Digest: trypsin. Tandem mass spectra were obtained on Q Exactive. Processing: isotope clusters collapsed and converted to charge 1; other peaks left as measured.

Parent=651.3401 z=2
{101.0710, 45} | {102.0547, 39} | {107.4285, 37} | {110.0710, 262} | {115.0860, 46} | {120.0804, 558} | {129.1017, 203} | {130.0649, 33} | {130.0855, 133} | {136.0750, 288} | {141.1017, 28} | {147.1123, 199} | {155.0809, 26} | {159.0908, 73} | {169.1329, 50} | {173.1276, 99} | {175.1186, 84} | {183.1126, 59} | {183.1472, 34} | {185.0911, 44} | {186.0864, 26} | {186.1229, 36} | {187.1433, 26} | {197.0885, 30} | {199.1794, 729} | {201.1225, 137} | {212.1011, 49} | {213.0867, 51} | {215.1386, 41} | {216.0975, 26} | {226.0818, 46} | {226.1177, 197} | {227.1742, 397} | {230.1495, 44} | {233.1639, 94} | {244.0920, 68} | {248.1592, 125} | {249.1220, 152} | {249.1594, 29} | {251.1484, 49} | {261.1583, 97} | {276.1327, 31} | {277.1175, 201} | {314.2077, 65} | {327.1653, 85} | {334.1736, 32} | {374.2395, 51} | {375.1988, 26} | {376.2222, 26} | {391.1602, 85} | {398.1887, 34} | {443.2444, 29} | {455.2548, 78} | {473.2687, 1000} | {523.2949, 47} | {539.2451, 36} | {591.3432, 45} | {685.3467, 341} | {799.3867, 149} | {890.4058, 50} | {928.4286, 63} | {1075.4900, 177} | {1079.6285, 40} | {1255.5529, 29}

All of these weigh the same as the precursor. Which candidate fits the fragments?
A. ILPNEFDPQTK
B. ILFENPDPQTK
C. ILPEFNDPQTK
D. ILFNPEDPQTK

Which one? B, ILFENPDPQTK.

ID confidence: 0.99
Assigned peaks:
101.0710  immonium Q
102.0547  immonium E
120.0804  immonium F
129.1017  y1-H2O
130.0855  y1-NH3
147.1123  y1
185.0911  internal PD-CO
199.1794  a2
212.1011  internal NP
213.0867  internal PD
216.0975  internal EN-CO
226.0818  internal EN-H2O
226.1177  internal PQ
227.1742  b2
230.1495  y2-H2O
233.1639  internal LF-CO
244.0920  internal EN
248.1592  y2
249.1220  internal FE-CO
261.1583  internal LF
277.1175  internal FE
327.1653  internal PQT
334.1736  y6-H2O^2+
374.2395  b3
376.2222  y3
391.1602  internal FEN
455.2548  y4-H2O
473.2687  y4
539.2451  internal PDPQT
685.3467  y6
799.3867  y7
928.4286  y8
1075.4900  y9